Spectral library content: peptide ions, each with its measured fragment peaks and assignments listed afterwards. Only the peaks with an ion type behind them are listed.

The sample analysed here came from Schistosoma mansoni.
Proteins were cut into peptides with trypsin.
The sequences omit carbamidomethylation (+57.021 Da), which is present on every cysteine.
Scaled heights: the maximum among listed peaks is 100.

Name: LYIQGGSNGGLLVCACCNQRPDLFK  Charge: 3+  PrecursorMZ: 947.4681
202.082 [10] "internal SN" / 214.155 [6] "internal IQ-CO" / 228.135 [4] "internal GGL" / 242.150 [10] "internal IQ" / 249.160 [84] "a2" / 277.155 [81] "b2" / 294.181 [8] "y2" / 299.172 [3] "internal IQG" /
390.238 [3] "b3" / 407.266 [17] "y3" / 619.345 [8] "y5" / 775.445 [3] "y6" / 1162.027 [3] "y21++" / 1177.578 [5] "y9" / 1337.606 [23] "y10" / 1408.641 [23] "y11" /
1551.652 [10] "y12-NH3" / 1568.677 [100] "y12" / 1667.757 [23] "y13" / 1780.820 [22] "y14" / 1893.902 [5] "y15" / 2434.090 [10] "b22"
Reliability: 90%

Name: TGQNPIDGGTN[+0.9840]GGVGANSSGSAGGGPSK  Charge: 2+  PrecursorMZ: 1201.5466
287.135 [13] "b3" / 326.171 [10] "internal PID" / 331.198 [8] "y3" / 384.152 [5] "b4-NH3" / 388.220 [7] "y4" / 401.180 [18] "b4" / 440.215 [7] "internal NPID" / 481.206 [8] "b5-NH3" /
498.233 [7] "b5" / 502.262 [52] "y6" / 573.299 [16] "y7" / 717.354 [22] "y9" / 891.421 [40] "y11" / 1005.459 [24] "y12" / 1133.515 [100] "y14" / 1346.626 [53] "y17" /
1461.652 [11] "y18" / 1619.725 [11] "y20" / 1676.731 [16] "y21" / 1677.745 [32] "y21 iso1" / 1791.764 [16] "y22"
Reliability: 98%